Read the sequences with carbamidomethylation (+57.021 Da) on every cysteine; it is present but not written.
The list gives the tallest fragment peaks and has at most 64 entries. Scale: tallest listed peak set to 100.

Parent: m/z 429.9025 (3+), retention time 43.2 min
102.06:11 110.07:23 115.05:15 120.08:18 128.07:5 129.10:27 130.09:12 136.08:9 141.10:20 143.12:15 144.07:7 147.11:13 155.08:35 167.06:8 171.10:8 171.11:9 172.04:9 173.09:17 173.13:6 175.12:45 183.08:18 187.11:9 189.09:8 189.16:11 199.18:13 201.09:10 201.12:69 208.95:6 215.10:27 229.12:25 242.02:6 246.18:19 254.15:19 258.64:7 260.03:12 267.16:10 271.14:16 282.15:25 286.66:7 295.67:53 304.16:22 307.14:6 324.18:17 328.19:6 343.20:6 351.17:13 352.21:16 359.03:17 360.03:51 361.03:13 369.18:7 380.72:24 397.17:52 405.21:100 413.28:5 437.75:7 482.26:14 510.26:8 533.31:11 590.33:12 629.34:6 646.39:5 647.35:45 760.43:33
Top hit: EAVDILK[GG]TER
ID confidence: confident
Modifications: a diglycine remnant of ubiquitin on K7
Formula: C54H94N16O20
Calculated mass: 1286.6830 Da
Share of listed intensity explained: 37%
Cleavages seen: 6 of 9
Protein: Adenosine deaminase (ADA, P00813)
Location: 226-235
Taxon: Homo sapiens
Matched peaks: 102.06 = a1, 173.09 = a2, 175.12 = y1, 183.08 = b2-18, 201.09 = b2, 282.15 = b3-18, 304.16 = y2, 324.18 = y4^2+, 328.19 = internal-VDI, 380.72 = y5^2+, 397.17 = b4-18, 405.21 = y3, 510.26 = b5-18, 629.34 = y4-18, 647.35 = y4, 760.43 = y5

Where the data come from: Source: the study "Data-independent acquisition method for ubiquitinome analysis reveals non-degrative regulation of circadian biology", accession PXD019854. Organism: Homo sapiens. Conditions of this sample: strain: U2OS; material: cells; treatment: MG132 (proteasome inhibitor); dose: 10 µM; time: 4 h; medium: DMEM with 10% fetal bovine serum; extract: diGly (K-ε-GG) antibody enrichment; fraction: pool P2. Digestion protease: trypsin. The peptide ions were fragmented by HCD; the mass spectrometer was Q Exactive.